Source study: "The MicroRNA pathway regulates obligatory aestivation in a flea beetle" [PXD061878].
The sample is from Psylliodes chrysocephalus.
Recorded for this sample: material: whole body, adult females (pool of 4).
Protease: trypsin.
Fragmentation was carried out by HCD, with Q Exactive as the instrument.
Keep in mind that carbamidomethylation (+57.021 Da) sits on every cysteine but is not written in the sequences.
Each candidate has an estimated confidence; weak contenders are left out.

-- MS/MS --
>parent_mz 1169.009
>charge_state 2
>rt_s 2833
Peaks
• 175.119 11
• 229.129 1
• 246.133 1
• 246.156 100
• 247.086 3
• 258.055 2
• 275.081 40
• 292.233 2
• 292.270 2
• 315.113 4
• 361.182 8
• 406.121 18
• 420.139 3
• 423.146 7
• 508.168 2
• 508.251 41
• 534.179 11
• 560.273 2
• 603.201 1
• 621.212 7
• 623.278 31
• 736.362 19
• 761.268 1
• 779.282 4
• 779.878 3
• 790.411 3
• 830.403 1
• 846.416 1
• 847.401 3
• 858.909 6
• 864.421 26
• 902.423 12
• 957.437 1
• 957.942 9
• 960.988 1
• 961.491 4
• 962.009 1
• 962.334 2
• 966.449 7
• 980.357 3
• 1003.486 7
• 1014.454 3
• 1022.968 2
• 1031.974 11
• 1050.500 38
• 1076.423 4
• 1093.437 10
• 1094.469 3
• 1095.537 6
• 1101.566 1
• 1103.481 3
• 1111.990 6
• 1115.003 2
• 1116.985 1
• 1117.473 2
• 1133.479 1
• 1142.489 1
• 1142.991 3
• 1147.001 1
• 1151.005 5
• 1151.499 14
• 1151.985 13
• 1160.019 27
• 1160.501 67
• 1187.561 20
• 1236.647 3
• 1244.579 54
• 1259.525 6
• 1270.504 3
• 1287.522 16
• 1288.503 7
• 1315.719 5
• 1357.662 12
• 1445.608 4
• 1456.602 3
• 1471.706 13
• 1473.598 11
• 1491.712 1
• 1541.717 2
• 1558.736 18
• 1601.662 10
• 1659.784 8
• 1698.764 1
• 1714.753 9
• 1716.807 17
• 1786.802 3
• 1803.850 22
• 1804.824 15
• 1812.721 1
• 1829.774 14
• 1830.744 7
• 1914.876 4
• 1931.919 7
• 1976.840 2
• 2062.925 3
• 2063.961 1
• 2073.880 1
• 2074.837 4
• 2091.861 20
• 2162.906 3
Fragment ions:
175.119 y1 +R
246.156 y2 +A
361.182 y3 +D
508.251 y4 +F
623.278 y5 +D
736.362 y6 +I
864.421 y7 +Q
1050.500 y8 +W
1187.561 y9 +H
1244.579 y10 +G
1357.662 y11 +I
1471.706 y12 +N
1558.736 y13 +S
779.878 y13^2
1659.784 y14 +T
830.403 y14^2
1716.807 y15 +G
858.909 y15^2
1803.850 y16 +S
902.423 y16^2
966.449 y17^2 +Q
2062.925 y18 +M
1031.974 y18^2
1111.990 y19^2 +C
275.081 b2 +NC
406.121 b3 +M
534.179 b4 +Q
621.212 b5 +S
779.282 b7 +GT
980.357 b9 +SN
1093.437 b10 +I
1287.522 b12 +GH
1473.598 b13 +W
1601.662 b14 +Q
1714.753 b15 +I
1829.774 b16 +D
1976.840 b17 +F
2091.861 b18 +D
2162.906 b19 +A
229.129 y2-17
846.416 y7-18
847.401 y7-17
1541.717 y13-17
1786.802 y16-17
1914.876 y17-17
957.942 y17-17^2
1022.968 y18-18^2
1103.481 y19-17^2
258.055 b2-17
603.201 b5-18
761.268 b7-18
1270.504 b12-17
2074.837 b18-17
247.086 a2
1259.525 a12
1445.608 a13
1160.501 p-17^2
420.139 CMQ internal
What it could be:
- NCMQSGTSNIGHWQIDFDAR (prob. 99%)
Calculated mass: 2336.0062 Da | Matched intensity: 81% | Backbone bonds with an ion: 19 of 19